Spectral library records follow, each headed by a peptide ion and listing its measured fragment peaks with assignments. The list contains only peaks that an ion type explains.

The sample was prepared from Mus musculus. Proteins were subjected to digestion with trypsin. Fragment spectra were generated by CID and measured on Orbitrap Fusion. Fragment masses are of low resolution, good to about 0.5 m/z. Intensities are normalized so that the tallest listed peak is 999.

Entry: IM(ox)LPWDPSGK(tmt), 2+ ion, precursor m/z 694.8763
261.3 | 163 = b(2); 374.4 | 432 = b(3); 375.4 | 50 = b(3) iso1; 376.4 | 134 = y(1); 508.5 | 311 = y(7)++; 565.1 | 902 = y(8)++; 617.5 | 999 = y(4); 618.5 | 190 = y(4) iso1; 638.6 | 47 = y(9)++; 657.3 | 116 = b(5);
686.1 | 301 = precursor-H2O++; 732.4 | 175 = y(5); 733.5 | 76 = y(5) iso1; 772.4 | 615 = b(6); 773.6 | 159 = b(6) iso1; 956.4 | 53 = b(8); 1015.4 | 727 = y(7); 1016.4 | 475 = y(7) iso1
Chance of being right: 0.99

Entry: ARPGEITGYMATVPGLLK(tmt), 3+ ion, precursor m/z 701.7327
376.4 | 119 = y(1); 377.4 | 30 = y(1) iso1; 379.1 | 321 = y(5)++; 489.5 | 156 = y(2); 490.5 | 39 = y(2) iso1; 602.5 | 35 = y(3); 603.5 | 10 = y(3) iso1; 625.2 | 86 = b(12)++; 652.5 | 21 = y(10)-H2O++; 659.5 | 40 = y(4);
665.8 | 999 = b(13)-H2O++ or b(13)-NH3++; 756.5 | 742 = y(5); 757.5 | 304 = y(5) iso1; 798.9 | 37 = b(16)-H2O++; 808.4 | 205 = b(16)++; 864.6 | 78 = b(17)++; 1347.5 | 70 = b(13); 1348.5 | 62 = b(13) iso1
Chance of being right: 0.99